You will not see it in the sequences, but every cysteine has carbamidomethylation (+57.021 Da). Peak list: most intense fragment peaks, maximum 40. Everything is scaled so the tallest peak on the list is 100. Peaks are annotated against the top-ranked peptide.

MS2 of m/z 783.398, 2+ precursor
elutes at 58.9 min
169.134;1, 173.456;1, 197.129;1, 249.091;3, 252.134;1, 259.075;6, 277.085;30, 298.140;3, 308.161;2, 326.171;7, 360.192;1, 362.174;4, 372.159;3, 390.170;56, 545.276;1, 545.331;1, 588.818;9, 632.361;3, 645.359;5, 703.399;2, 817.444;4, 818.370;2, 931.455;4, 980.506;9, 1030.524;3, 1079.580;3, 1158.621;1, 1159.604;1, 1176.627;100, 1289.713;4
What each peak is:
169.134 → internal-PV-CO
197.129 → internal-PV
249.091 → a2
259.075 → b2-H2O
277.085 → b2
326.171 → b3-CH4SO
360.192 → internal-PVY
362.174 → a3
372.159 → b3-H2O
390.170 → b3
545.276 → internal-PVYNA
545.331 → y5
588.818 → y11(2+)
632.361 → y6
645.359 → y12(2+)
703.399 → y7
817.444 → y8
980.506 → y9
1079.580 → y10
1158.621 → y11-H2O
1159.604 → y11-NH3
1176.627 → y11
1289.713 → y12
Top hit: M[Oxidation]EIPVYNASGEIVK (confidence 99%)
PTMs: oxidation on M1
Elemental formula: C69H112N16O23S
Bonds covered: 8 of 13
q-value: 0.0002

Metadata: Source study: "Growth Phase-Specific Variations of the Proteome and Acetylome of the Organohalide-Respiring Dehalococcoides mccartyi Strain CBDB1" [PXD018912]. Species of origin: Dehalococcoides mccartyi CBDB1. Digest: trypsin.